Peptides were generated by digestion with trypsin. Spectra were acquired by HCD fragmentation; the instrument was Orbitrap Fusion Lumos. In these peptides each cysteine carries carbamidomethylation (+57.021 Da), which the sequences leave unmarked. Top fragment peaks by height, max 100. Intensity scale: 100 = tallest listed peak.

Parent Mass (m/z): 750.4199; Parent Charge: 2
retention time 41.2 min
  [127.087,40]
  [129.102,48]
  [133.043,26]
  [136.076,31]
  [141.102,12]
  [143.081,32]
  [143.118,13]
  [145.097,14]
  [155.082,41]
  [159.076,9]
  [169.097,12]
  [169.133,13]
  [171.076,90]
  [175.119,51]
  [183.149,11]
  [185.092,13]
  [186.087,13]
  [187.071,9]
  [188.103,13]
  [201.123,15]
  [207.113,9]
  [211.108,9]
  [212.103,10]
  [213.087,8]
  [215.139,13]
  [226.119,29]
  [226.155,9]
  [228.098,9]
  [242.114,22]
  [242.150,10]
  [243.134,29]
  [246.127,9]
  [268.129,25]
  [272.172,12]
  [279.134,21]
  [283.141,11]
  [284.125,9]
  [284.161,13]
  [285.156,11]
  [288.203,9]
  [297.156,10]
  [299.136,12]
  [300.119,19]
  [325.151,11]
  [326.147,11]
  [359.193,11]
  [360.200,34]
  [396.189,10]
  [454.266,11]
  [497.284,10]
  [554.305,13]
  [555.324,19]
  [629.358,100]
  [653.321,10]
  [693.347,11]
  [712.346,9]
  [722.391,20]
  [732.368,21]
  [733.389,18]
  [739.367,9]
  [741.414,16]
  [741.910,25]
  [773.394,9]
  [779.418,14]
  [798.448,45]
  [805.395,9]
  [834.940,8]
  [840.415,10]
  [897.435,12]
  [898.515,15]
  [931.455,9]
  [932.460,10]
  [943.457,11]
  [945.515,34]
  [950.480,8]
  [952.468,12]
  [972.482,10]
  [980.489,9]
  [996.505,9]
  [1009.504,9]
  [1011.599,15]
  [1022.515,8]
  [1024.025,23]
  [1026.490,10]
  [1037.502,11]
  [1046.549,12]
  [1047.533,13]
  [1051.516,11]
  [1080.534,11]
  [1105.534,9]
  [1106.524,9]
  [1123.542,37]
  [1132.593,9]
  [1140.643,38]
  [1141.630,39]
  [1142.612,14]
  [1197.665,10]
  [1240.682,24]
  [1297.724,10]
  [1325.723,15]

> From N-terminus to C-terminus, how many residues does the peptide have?
It contains 13 residues.

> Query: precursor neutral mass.
1498.825 Da, which is the difference m/z − 1.00728 multiplied by 2.

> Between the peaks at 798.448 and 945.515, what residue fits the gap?
The match is phenylalanine (F): gap 147.067, residue mass 147.068.

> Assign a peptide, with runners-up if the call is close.
IEVGRFPVLEGQR
Probability: 0.99

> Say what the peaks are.
y1 (175.119), a2 (215.139), b2 (243.134), y3 (360.200), b5 (555.324), y11++ (629.358), precursor-H2O++ (741.414), precursor-NH3++ (741.910), y7 (798.448), b8 (898.515), y8 (945.515), b9 (1011.599), b10 (1140.643), b11 (1197.665), y11-NH3 (1240.682), a12 (1297.724), b12 (1325.723)

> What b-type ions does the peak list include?
b2, b5, b8, b9, b10, b11 and b12.

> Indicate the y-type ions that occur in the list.
y1, y3, y7, y8 and y11.

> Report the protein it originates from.
Sulfhydryl oxidase 1 (QSOX1, O00391), residues 314 to 326.